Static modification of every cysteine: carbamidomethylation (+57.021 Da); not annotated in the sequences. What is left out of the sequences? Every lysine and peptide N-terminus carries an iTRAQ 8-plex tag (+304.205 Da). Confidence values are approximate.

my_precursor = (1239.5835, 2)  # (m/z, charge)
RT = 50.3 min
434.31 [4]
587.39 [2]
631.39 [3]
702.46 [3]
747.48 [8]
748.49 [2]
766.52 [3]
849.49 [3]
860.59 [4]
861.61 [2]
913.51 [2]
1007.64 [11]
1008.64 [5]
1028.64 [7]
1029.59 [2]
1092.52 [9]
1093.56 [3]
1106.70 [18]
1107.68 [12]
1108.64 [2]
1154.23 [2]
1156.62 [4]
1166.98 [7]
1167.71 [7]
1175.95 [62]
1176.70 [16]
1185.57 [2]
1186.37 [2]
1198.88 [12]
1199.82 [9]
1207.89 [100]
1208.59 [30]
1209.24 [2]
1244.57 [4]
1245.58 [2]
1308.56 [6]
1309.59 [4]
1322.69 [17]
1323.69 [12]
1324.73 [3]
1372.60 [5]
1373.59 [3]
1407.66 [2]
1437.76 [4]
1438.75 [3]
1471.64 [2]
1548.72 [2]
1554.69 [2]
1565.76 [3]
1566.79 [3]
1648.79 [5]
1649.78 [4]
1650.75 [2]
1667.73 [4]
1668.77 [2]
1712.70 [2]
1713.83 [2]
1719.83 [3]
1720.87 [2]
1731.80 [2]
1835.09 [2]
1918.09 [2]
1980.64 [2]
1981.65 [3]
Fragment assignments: 1106.70 y9 | 1322.69 y11 | 1323.69 y11 M+1 | 1107.68 y9 M+1 | 1007.64 y8 | 747.48 y6 | 1008.64 y8 M+1 | 1372.60 b9 | 860.59 y7 | 434.31 b1 | 1156.62 b7 | 1437.76 y12 | 1565.76 y13 | 1438.75 y12 M+1 | 1566.79 y13 M+1 | 766.52 b4 | 1373.59 b9 M+1 | 913.51 b5 | 1471.64 b10 | 1731.80 b12 | 587.39 y5 | 861.61 y7 M+1
Top candidate: EM[Oxidation]NAM[Oxidation]QDTDVFICTTPLR, confident, 99%
Formula: C96[13C]7H168N27[15N]O36S3
Calculated monoisotopic mass: 2477.1543 Da
Precursor error: -0.8 ppm
Matched intensity: 27%
Bond coverage: 10 of 17
Protein match: 5', 3'-nucleotidase, cytosolic (Nt5c, D3ZWR1)
Neutral mass: 2477.152 Da
Order not shown by the fragments: M2-A4, T8-D9, T14-R18

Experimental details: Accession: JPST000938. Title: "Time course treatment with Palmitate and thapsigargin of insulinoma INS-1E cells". Material from Rattus rattus was analysed. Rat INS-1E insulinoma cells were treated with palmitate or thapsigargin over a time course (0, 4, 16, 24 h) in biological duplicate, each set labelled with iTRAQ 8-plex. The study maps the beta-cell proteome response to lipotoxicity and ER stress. Recorded for this sample: material: INS-1E insulinoma cells; strain: INS-1E. The proteins underwent trypsin digestion. MS instrument: LTQ Orbitrap Velos | fragmentation: CID. Fragment m/z values are accurate only to about 0.5.